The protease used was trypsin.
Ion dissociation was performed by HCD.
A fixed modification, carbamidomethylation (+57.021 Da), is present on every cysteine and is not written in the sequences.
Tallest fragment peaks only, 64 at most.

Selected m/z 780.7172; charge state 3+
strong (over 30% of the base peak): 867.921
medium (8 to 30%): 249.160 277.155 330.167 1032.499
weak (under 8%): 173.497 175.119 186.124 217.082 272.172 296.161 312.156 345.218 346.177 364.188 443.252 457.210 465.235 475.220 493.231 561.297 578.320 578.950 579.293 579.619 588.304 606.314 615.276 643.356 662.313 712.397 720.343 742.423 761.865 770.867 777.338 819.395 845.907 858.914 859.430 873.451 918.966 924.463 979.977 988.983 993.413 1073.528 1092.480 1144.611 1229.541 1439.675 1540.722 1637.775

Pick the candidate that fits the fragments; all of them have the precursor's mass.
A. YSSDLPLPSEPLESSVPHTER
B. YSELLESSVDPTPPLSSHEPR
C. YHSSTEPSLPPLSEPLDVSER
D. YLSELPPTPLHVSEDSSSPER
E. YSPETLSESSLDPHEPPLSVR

D, that is, YLSELPPTPLHVSEDSSSPER. Count the b and y ions that match: 2 for A, 6 for B, 1 for C, 21 for D and 1 for E.

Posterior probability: 99%
Matched peaks: 175.119 y1, 217.082 SE internal, 249.160 a2, 277.155 b2, 296.161 PPT internal, 312.156 LSE-H2O internal, 330.167 LSE internal, 346.177 b3-H2O, 364.188 b3, 443.252 LSEL internal, 465.235 a4, 475.220 b4-H2O, 493.231 b4, 578.320 a5, 588.304 b5-H2O, 606.314 b5, 615.276 y11²⁺, 643.356 PPTPLH internal, 662.313 y6, 720.343 y13²⁺, 761.865 y14-H2O²⁺, 770.867 y14²⁺, 777.338 y7, 819.395 y15²⁺, 858.914 y16-H2O²⁺, 867.921 y16²⁺, 924.463 y17²⁺, 979.977 y18-H2O²⁺, 988.983 y18²⁺, 993.413 y9, 1032.499 y19²⁺, 1092.480 y10, 1229.541 y11, 1439.675 y13, 1540.722 y14, 1637.775 y15